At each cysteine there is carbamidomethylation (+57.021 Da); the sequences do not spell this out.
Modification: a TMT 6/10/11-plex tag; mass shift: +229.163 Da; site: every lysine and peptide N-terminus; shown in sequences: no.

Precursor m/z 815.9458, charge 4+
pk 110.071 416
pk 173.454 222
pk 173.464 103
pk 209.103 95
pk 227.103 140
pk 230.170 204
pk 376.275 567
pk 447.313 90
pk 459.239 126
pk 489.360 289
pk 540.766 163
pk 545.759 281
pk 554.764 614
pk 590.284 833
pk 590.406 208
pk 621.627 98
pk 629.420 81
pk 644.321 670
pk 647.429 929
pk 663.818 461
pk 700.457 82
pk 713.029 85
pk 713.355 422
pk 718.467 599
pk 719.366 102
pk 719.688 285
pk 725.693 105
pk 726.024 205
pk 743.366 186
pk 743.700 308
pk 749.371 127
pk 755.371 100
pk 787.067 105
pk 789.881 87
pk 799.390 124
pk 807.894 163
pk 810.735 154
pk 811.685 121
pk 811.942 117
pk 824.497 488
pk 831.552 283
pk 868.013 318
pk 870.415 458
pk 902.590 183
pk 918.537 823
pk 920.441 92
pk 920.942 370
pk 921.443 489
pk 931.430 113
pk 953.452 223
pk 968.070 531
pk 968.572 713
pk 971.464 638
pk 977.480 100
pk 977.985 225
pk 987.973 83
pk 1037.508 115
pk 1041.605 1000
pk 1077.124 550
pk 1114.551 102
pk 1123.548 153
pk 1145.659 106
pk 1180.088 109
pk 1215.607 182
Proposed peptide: NDANPETHAFVTSPEIVTALAIAGTLK and a sodium ion in place of a proton (+21.982 Da), position not fixed by the fragments
P(correct): 90%
Protein match: Aconitate hydratase, mitochondrial (ACO2, Q99798); Observed mass: 3259.754 Da
Assignments: {"imm. H": 110.071, "int HA": 209.103, "int PE": 227.103, "whole tag": 230.170, "y1": 376.275, "b2": 459.239, "y2": 489.360, "b8-H2O(2+)": 545.759, "b8(2+)": 554.764, "b9(2+)": 590.284, "y3": 590.406, "y4-H2O": 629.420, "b4": 644.321, "y4": 647.429, "b10(2+)": 663.818, "y12(2+)": 700.457, "b11(2+)": 713.355, "y5": 718.467, "prec-NH3(4+)": 811.685, "prec-NH3(4+) M+1": 811.942, "y14(2+)": 824.497, "y6": 831.552, "y15(2+)": 868.013, "b6": 870.415, "y7": 902.590, "y16(2+)": 918.537, "b15(2+)": 931.430, "b7-H2O": 953.452, "y17(2+)": 968.070, "y17(2+) M+1": 968.572, "b7": 971.464, "b16(2+)": 987.973, "b17(2+)": 1037.508, "y18(2+)": 1041.605, "y19(2+)": 1077.124, "b19-H2O(2+)": 1114.551, "b19(2+)": 1123.548, "y20(2+)": 1145.659, "b20(2+)": 1180.088, "b21(2+)": 1215.607}

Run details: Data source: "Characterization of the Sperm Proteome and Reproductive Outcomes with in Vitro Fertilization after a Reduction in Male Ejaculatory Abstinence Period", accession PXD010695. This sample is of Homo sapiens origin. Conditions of this sample: material: sperm from semen; clinical group: normal. Digestion of the proteins employed trypsin. Instrument: Orbitrap Fusion, HCD.